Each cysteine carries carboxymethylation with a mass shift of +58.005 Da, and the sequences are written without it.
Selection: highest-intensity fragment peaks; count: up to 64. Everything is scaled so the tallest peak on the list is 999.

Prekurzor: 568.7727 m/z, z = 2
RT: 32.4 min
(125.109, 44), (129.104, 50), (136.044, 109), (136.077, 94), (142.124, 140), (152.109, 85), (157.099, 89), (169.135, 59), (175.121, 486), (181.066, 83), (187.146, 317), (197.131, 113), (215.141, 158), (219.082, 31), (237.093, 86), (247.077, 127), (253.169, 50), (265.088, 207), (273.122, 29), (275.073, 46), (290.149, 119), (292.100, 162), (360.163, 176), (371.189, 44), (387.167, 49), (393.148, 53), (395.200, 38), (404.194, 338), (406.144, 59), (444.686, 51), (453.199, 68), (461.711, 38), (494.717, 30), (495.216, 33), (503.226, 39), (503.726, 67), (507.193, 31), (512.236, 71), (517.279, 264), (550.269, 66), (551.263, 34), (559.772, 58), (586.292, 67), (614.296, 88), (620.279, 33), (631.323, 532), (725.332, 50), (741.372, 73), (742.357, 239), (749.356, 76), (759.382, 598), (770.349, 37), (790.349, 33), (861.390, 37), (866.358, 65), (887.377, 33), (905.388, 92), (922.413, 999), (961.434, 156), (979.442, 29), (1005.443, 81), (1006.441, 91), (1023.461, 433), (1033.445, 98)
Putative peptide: LTM(diox)QNLNDR [0.60]; else ITM(diox)QNLNDR [0.30]
I/L variants: identical fragment masses.
Precursor neutral mass: 1135.531 Da
Fragment ions (top candidate):
mz,ion
175.121,y1
187.146,a2
197.131,b2-H2O
215.141,b2
237.093,internal-TM(diox)-CO
247.077,internal-TM(diox)-H2O
265.088,internal-TM(diox)
273.122,y2-NH3
290.149,y2
292.100,internal-M(diox)Q
360.163,b3-H2O
371.189,y6-H2O 2+
387.167,y3-NH3
393.148,internal-TM(diox)Q
404.194,y3
406.144,internal-M(diox)QN
453.199,y7-NH3 2+
461.711,y7 2+
503.226,y8-H2O 2+
503.726,y8-NH3 2+
507.193,internal-TM(diox)QN
512.236,y8 2+
517.279,y4
559.772,p-H2O 2+
614.296,y5-NH3
620.279,b5
631.323,y5
741.372,y6-H2O
742.357,y6-NH3
759.382,y6
905.388,y7-NH3
922.413,y7
1005.443,y8-H2O
1006.441,y8-NH3
1023.461,y8

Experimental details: Sampled organism(s): Sus scrofa. Sample details: material: small intestinal submucosa; treatment: decellularized (commercial). Proteins were proteolysed with trypsin. MS used: Orbitrap Fusion.